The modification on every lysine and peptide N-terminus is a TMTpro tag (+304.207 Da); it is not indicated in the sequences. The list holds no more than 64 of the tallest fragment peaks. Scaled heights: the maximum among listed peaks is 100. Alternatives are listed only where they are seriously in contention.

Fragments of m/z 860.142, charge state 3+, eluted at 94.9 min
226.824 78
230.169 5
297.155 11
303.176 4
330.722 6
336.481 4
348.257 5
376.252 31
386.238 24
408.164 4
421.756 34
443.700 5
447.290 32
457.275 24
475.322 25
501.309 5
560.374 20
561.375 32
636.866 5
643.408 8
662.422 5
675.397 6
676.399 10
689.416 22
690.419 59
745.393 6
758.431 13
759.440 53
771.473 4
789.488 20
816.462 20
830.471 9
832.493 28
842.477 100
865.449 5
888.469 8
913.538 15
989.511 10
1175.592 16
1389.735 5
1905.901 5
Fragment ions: 303.176 [y2], 501.309 [y4], 888.469 [y7], 989.511 [y8], 1175.592 [y9], 1389.735 [y11], 376.252 [b1], 475.322 [b2], 643.408 [b4], 771.473 [b5], 913.538 [b7], 348.257 [a1]
Top hit: AVPAQAAYLTLWTMQQVVQR
Match confidence: confident
Elemental formula: C111[13C]7H189N29[15N]2O31S; Calculated monoisotopic mass: 2577.4062 Da; Matched intensity: 18%; Backbone bonds with an ion: 11 of 19; Residues the ladder does not order: P3-A4, Y8-L9, T10-L11, M14-Q16, Q19-R20

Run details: Protease used: trypsin. For these measurements the instrument was Orbitrap Fusion Lumos.